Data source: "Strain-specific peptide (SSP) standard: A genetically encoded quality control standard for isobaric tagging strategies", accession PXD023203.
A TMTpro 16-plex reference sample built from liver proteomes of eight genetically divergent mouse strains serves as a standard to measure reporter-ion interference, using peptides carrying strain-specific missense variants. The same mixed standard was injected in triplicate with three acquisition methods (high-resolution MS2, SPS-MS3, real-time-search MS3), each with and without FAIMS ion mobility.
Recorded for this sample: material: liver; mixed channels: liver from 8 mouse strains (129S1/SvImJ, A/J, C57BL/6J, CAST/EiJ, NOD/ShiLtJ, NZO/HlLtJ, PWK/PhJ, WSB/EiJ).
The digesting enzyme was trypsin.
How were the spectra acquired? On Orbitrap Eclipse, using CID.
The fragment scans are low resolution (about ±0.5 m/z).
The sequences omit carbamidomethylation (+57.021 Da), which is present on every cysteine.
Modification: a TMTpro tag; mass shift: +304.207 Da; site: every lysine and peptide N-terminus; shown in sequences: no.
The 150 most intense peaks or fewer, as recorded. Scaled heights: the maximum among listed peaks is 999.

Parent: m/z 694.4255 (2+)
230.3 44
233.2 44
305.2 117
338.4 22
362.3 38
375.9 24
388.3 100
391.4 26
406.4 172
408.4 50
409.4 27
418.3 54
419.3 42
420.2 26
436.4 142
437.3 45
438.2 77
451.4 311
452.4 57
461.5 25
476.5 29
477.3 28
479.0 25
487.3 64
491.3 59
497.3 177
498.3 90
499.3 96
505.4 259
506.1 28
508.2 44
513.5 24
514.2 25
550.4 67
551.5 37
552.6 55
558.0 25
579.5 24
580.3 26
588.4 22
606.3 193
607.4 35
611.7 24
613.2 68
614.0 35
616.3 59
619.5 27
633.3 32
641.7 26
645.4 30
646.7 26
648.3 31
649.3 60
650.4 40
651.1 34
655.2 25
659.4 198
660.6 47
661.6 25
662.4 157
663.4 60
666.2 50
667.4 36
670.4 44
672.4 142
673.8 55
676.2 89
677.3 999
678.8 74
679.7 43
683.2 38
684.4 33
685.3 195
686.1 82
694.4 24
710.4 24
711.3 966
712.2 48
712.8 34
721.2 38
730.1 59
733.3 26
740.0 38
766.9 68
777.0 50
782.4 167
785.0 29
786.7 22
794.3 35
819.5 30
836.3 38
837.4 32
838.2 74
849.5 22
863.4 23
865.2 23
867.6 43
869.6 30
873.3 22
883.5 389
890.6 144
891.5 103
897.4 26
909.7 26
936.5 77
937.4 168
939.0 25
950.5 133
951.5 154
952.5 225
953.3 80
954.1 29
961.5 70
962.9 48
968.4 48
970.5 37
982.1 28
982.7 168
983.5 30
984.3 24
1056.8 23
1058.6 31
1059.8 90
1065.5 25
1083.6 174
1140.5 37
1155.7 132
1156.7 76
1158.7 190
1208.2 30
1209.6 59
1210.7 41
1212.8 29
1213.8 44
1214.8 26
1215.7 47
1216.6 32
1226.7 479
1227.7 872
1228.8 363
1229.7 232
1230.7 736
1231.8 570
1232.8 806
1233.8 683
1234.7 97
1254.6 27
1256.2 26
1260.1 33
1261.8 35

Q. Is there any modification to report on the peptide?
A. The answer is no.

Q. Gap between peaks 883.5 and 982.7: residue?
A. The peaks are 99.2 apart, matching valine (V) with residue mass 99.1.

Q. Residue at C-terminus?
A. K, that is, lysine.

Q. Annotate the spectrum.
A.
m/z 451.4: y1 +K
m/z 711.3: y3 +PY
m/z 782.4: y4 +A
m/z 883.5: y5 +T
m/z 982.7: y6 +V
m/z 406.4: b1 +T
m/z 505.4: b2 +V
m/z 606.3: b3 +T
m/z 677.3: b4 +A
m/z 937.4: b6 +PY
m/z 487.3: b2-H2O
m/z 659.4: b4-H2O
m/z 685.3: precursor-H2O++
m/z 452.4: y1 13C
m/z 607.4: b3 13C
m/z 660.6: b4-H2O 13C
m/z 712.2: y3 13C

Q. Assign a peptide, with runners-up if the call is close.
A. TVTAPYK
Probability: 99%
Also possible: n/a

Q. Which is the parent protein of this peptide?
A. Acyl-coenzyme A synthetase ACSM5, mitochondrial (Acsm5, Q8BGA8), residues 541 to 547.

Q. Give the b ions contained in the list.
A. b1, b2, b3, b4 and b6.

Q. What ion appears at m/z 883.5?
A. The signal at m/z 883.5 is annotated y5: the last 5 residues (TAPYK), charge 1+.

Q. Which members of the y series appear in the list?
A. y1, y3, y4, y5 and y6.